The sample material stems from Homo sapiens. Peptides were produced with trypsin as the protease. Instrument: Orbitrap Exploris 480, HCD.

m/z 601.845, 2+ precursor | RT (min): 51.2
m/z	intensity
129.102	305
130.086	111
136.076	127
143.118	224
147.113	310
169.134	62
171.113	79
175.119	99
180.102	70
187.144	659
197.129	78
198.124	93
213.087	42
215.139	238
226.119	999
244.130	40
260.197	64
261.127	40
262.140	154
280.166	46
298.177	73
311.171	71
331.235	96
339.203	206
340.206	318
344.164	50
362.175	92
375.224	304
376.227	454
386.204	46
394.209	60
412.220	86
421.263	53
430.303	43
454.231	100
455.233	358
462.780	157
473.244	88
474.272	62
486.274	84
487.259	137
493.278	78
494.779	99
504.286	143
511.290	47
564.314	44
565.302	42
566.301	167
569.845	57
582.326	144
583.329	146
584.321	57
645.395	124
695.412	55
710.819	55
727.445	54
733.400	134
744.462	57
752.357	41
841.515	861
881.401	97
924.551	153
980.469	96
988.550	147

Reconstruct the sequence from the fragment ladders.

Precursor (2+) at m/z 601.845: neutral mass 1201.675 Da.

y ions, from the C-terminus, starting at water plus a proton (19.018):
y1 147.113: +128.095 = K
y2 260.197: +113.084 = L/I
y3 331.235: +71.038 = A
y4 430.303: +99.068 = V
y6 645.395: +215.092 = tentatively N + T, or Q + S, order unknown
y7 744.462: +99.067 = V
y8 841.515: +97.053 = P
y9 988.550: +147.035 = M(+15.99)
Step from the final y ion to the whole peptide (MH+): 214.13 = tentatively L/I + T, order unknown

b series, N-terminal end first, starting from the mass of a proton (1.007):
b2 215.139: +214.132 = tentatively L/I + T, order unknown
b3 362.175: +147.036 = M(+15.99)

Result: [214.132 Da]M(ox)PV[215.092 Da]VALK, incomplete where a mass is shown. L is written for L/I.

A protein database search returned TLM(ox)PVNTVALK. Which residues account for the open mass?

The gap of 214.132 is TL, calculated 214.132.
The gap of 215.092 is NT, calculated 215.091.
The peptide's calculated mass is 1201.674 Da.

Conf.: almost certain, 99%
Explained peaks: 129.102 (y1-H2O); 130.086 (y1-NH3); 147.113 (y1); 187.144 (a2); 197.129 (b2-H2O); 215.139 (b2); 260.197 (y2); 298.177 (b3-CH4SO); 311.171 (int(PVN)); 331.235 (y3); 344.164 (b3-H2O); 362.175 (b3); 386.204 (int(NTVA)); 412.220 (int(PVNT)); 421.263 (y8 2+); 430.303 (y4); 462.780 (y9-CH4SO 2+); 494.779 (y9 2+); 511.290 (int(PVNTV)); 569.845 (precursor-CH4SO 2+); 582.326 (int(PVNTVA)); 645.395 (y6); 744.462 (y7); 841.515 (y8); 924.551 (y9-CH4SO); 988.550 (y9)